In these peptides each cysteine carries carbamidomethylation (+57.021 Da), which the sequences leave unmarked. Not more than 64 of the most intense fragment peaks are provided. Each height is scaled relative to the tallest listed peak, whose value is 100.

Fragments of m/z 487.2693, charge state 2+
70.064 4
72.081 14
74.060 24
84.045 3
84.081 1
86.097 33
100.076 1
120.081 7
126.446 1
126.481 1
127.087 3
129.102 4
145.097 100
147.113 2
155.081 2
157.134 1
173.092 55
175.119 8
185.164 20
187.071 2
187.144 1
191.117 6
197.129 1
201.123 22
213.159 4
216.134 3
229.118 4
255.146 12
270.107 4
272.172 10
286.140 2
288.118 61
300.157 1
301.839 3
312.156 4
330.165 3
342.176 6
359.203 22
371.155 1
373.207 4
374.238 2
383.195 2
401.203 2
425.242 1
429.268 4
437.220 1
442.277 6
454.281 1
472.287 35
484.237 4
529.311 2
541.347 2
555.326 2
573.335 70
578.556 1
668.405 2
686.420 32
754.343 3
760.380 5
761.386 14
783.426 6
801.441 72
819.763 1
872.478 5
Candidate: TADLTLSPR, probability 0.99
PTMs: none; Formula: C41H72N12O15; Error: +0.0 ppm; Intensity explained: 82%; Cleavages seen: 8 of 8
Peak identities: 175.119 (y1) | 272.172 (y2) | 359.203 (y3) | 472.287 (y4) | 573.335 (y5) | 686.420 (y6) | 801.441 (y7) | 872.478 (y8) | 173.092 (b2) | 288.118 (b3) | 401.203 (b4) | 255.146 (y2-NH3) | 342.176 (y3-NH3) | 454.281 (y4-H2O) | 555.326 (y5-H2O) | 668.405 (y6-H2O) | 155.081 (b2-H2O) | 270.107 (b3-H2O) | 383.195 (b4-H2O) | 484.237 (b5-H2O) | 74.060 (a1) | 145.097 (a2) | 373.207 (a4) | 187.071 (AD internal) | 201.123 (LS internal) | 229.118 (DL internal) | 300.157 (ADL internal) | 312.156 (DLT-H2O internal) | 330.165 (DLT internal) | 70.064 (imm. P) | 86.097 (imm. L/I)

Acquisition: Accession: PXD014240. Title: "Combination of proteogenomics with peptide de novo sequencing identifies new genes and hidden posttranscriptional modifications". Material from Sordaria macrospora was analysed. Conditions of this sample: strain: R19027 (wild type); genotype: wild type; genome: PRJNA391581; material: mycelium; time: 7 days; medium: BMM liquid medium; method: trypsin digestion, pH 8. Digested with trypsin.